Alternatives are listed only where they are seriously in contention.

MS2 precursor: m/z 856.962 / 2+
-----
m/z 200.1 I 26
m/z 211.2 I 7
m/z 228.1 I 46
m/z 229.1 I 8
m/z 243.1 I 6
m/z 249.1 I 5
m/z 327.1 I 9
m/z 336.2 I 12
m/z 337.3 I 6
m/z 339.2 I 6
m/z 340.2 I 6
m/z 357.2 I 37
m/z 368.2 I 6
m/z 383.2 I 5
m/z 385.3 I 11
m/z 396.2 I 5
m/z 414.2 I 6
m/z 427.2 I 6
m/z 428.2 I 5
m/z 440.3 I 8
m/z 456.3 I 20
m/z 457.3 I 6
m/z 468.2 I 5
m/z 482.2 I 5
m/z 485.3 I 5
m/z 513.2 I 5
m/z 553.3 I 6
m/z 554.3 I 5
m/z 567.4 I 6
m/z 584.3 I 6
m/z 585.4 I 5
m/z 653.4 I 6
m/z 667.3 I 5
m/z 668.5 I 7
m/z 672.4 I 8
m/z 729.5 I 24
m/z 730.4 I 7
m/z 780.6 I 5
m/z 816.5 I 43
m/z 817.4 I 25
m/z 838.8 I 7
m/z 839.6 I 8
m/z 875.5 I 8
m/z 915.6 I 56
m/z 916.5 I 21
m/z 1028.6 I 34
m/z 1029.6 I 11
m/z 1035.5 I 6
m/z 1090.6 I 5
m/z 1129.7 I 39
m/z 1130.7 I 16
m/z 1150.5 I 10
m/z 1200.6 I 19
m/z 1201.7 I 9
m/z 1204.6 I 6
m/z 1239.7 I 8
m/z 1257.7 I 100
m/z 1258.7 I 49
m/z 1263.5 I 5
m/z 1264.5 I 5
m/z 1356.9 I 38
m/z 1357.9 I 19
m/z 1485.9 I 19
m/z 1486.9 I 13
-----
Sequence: NLEVGATIVSGSEAPIR
Chance of being right: 99%
PTMs: none
Molecular formula: C73H125N21O26
Intensity explained: 80%
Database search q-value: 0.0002
Neutral mass: 1711.909 Da
Residues whose order the peaks leave open: N1-L2, E13-A14, P15-R17
What each peak is: y3 at 385.3 | y5 at 585.4 | y6 at 672.4 | y7 at 729.5 | y8 at 816.5 | y9 at 915.6 | y10 at 1028.6 | y11 at 1129.7 | y12 at 1200.6 | y13 at 1257.7 | y14 at 1356.9 | y15 at 1485.9 | b2 at 228.1 | b3 at 357.2 | b5 at 513.2 | b6 at 584.3 | y3-NH3 at 368.2 | b2-NH3 at 211.2 | b3-H2O at 339.2 | b7-H2O at 667.3 | b7-NH3 at 668.5 | b8-H2O at 780.6 | a2 at 200.1 | a5 at 485.3 | b4 or y4 at 456.3 | b13-H2O or y13-H2O at 1239.7 | y7 isotope at 730.4 | y8 isotope at 817.4 | y9 isotope at 916.5 | y10 isotope at 1029.6 | y11 isotope at 1130.7 | y12 isotope at 1201.7 | y13 isotope at 1258.7 | y14 isotope at 1357.9 | y15 isotope at 1486.9

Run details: The proteins had been digested by trypsin. Instrument used: Orbitrap Fusion Lumos. Fragmentation used: HCD. Fragment tolerance: 0.5 m/z.